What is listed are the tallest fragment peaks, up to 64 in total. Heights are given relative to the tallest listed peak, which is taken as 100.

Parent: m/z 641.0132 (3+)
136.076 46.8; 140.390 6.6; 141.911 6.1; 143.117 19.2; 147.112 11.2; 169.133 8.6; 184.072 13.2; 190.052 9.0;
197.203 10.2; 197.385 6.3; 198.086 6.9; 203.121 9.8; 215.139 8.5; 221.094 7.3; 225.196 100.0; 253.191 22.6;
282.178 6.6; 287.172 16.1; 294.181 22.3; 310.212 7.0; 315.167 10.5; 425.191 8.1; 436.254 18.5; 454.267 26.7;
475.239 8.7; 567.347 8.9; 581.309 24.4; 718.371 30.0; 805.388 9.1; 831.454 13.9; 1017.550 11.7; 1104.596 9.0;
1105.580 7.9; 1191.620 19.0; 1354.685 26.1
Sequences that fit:
#1 [+26.0157]-ILGSGIYSSSVLHGMVFK (90%)
Error: -0.1 ppm | Intensity explained: 71% | Backbone bonds with an ion: 12 of 17 | Measured neutral mass: 1920.018 Da
Identified fragments:
136.076 46.8 (immonium Y); 140.390 6.6 (?); 141.911 6.1 (?); 143.117 19.2 (?); 147.112 11.2 (y1); 169.133 8.6 (?); 184.072 13.2 (?); 190.052 9.0 (?);
197.203 10.2 (?); 197.385 6.3 (?); 198.086 6.9 (?); 203.121 9.8 (?); 215.139 8.5 (?); 221.094 7.3 (?); 225.196 100.0 (a2); 253.191 22.6 (b2);
282.178 6.6 (?); 287.172 16.1 (?); 294.181 22.3 (y2); 310.212 7.0 (b3); 315.167 10.5 (int(LGSG)); 425.191 8.1 (?); 436.254 18.5 (b5-H2O); 454.267 26.7 (b5);
475.239 8.7 (?); 567.347 8.9 (b6); 581.309 24.4 (y5); 718.371 30.0 (y6); 805.388 9.1 (?); 831.454 13.9 (y7); 1017.550 11.7 (y9); 1104.596 9.0 (y10);
1105.580 7.9 (?); 1191.620 19.0 (y11); 1354.685 26.1 (y12)

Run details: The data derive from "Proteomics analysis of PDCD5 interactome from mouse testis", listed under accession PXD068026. The sample originates from Mus musculus. Conditions of this sample: material: testis; genotype: wild type; extract: PDCD5 immunoprecipitate. Cleaved with trypsin. Instrument = Q Exactive Plus. The software merged each recognised isotope cluster into one peak at charge 1.